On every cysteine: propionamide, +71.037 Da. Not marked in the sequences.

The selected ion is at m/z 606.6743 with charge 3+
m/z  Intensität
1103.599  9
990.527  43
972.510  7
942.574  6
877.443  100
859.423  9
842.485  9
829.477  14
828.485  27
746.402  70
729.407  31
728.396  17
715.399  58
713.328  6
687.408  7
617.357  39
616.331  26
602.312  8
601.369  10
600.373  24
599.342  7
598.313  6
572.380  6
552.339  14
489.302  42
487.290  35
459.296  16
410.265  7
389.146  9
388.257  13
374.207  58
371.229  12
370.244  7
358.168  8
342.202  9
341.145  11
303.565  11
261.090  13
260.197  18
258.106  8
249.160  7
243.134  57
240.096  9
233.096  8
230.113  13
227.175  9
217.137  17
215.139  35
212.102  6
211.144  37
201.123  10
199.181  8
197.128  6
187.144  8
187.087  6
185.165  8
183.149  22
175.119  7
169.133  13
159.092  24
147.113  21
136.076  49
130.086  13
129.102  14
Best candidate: IEVPLYLLMEQTQLK
Reliability: 99%
Modified residues: none
Theoretical neutral mass: 1817.0009 Da
Error: +0.1 ppm
Matched intensity: 79%
Bonds covered: 12 of 14
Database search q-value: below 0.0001
Protein: Heat shock protein 105 kDa (HSPH1, Q0IIM3)
Location: 317-331
Organism: Bos taurus
Observed mass: 1817.001 Da
Order not shown by the fragments: I1-E2, P4-L5
Explained peaks: y1 at 147.113 | y2 at 260.197 | y3 at 388.257 | y4 at 489.302 | y5 at 617.357 | y6 at 746.402 | y7 at 877.443 | y8 at 990.527 | y9 at 1103.599 | b2 at 243.134 | b3 at 342.202 | b5 at 552.339 | b6 at 715.399 | b7 at 828.485 | y1-H2O at 129.102 | y1-NH3 at 130.086 | y3-H2O at 370.244 | y3-NH3 at 371.229 | y6-H2O at 728.396 | y7-H2O at 859.423 | y8-H2O at 972.510 | a2 at 215.139 | a6 at 687.408 | internal VP-CO at 169.133 | internal PL-CO at 183.149 | internal VP at 197.128 | internal LL-CO at 199.181 | internal PL at 211.144 | internal QT-H2O at 212.102 | internal LL at 227.175 | internal QT at 230.113 | internal ME-CO at 233.096 | internal EQ-H2O at 240.096 | internal EQ at 258.106 | internal ME at 261.090 | internal QTQ at 358.168 | internal PLY at 374.207 | internal MEQ at 389.146 | internal PLYL at 487.290 | internal PLYLL at 600.373 | Imm-Y at 136.076

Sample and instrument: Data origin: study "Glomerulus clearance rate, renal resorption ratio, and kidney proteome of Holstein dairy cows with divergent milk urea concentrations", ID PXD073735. The sample was sourced from Bos taurus. Experimental condition: strain: German Holstein; material: kidney cortex and medulla; medium: total mixed ration, 15% crude protein. The peptides come from proteins digested with trypsin. Data acquired on Q Exactive HF.